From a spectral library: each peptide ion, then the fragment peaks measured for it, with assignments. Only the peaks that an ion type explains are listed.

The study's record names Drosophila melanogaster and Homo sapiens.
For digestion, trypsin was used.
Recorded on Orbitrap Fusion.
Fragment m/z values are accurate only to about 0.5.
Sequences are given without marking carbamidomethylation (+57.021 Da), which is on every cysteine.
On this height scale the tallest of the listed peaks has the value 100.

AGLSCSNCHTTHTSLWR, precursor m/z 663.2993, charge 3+
129.06 10 b2
175.14 12 y1
242.15 10 b3
329.19 8 b4
561.22 10 y4
583.13 28 y14+++
620.71 10 y15+++
639.74 10 y16+++
650.01 11 y10++
654.96 10 b12-H2O++
657.40 8 precursor-H2O+++
706.90 12 y11++
741.48 11 y12-H2O++
750.78 25 y12++
799.31 11 y6
830.50 39 y13++
865.03 20 y14-H2O++
874.02 100 y14++
900.37 10 y7
930.52 10 y15++
1001.39 9 y8
Confidence: very strong

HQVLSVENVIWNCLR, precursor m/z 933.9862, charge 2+
175.09 10 y1
248.01 14 b2-H2O
249.05 33 b2-NH3
266.11 100 b2
347.14 45 b3-H2O
365.22 51 b3
366.14 12 b3 13C
478.22 31 b4
547.15 17 b5-H2O
562.16 15 y4
565.23 11 b5
646.29 16 b6-H2O
748.22 31 y5
749.21 12 y5 13C
861.36 29 y6
907.40 12 b8
925.07 27 precursor-H2O++
960.34 9 y7
1006.41 12 b9
1074.42 23 y8
1203.47 22 y9
1204.46 13 y9 13C
1389.54 9 y11
1502.63 9 y12
1601.69 14 y13
1602.81 10 y13 13C
Confidence: very strong